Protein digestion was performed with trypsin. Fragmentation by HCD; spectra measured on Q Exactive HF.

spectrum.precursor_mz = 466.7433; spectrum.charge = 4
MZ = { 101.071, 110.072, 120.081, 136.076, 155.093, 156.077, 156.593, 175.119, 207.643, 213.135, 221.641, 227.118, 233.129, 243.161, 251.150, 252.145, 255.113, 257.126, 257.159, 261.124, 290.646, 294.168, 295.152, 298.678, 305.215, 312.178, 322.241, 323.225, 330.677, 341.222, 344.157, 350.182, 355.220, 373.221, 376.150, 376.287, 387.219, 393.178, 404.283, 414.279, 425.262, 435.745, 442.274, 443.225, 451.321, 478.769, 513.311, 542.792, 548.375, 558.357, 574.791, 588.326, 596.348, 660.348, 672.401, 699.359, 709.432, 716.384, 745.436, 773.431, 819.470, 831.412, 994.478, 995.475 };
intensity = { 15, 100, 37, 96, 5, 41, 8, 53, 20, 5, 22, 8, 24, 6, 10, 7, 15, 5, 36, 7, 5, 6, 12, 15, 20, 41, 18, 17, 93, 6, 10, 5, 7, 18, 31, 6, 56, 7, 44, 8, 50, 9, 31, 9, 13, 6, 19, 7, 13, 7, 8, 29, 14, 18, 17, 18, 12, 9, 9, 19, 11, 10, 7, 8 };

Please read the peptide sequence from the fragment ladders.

Precursor m/z 466.7433 at 4+ works out to 1862.944 Da neutral mass.

y ladder as read from the C-terminus, with water plus a proton (19.018) as the base:
y1 175.119: +156.101 = R
y2 312.178: +137.059 = H
y3 425.262: +113.084 = L/I
y4 588.326: +163.064 = Y
y5 716.384: +128.058 = Q
y6 831.412: +115.028 = D
y7 994.478: +163.066 = Y
Last y ion to MH+: 869.47 = a gap (residues unknown)

b ions, from the N-terminus, starting at a proton (1.007):
b1 442.274: +441.267 = H with the terminal +304.21
b2 513.311: +71.037 = A
b3 660.348: +147.037 = M(+15.99)
b4 773.431: +113.083 = L/I

Joining the ladders at b 773.431 and y 994.478: 97.05 = P

Record: peptide [TMTpro]-HAM[Oxidation]LPYDQYLHR, matched; mass 1862.942 Da, calculated. These steps cannot tell L from I.

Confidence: 0.99
Ions assigned: 175.119 is y1 | 312.178 is y2 | 156.593 is y2^2 | 425.262 is y3 | 213.135 is y3^2 | 588.326 is y4 | 716.384 is y5 | 831.412 is y6 | 994.478 is y7 | 442.274 is b1 | 221.641 is b1^2 | 513.311 is b2 | 257.159 is b2^2 | 660.348 is b3 | 330.677 is b3^2 | 773.431 is b4 | 387.219 is b4^2 | 435.745 is b5^2 | 574.791 is b7^2 | 294.168 is y2-18 | 295.152 is y2-17 | 699.359 is y5-17 | 350.182 is y5-17^2 | 596.348 is b3-64 | 709.432 is b4-64 | 414.279 is a1 | 745.436 is a4 | 233.129 is internal PY-28 | 251.150 is internal LH | 261.124 is internal PY | 376.150 is internal PYD | 101.071 is imm. Q | 110.072 is imm. H | 136.076 is imm. Y | 305.215 is tag ion | 995.475 is y7+i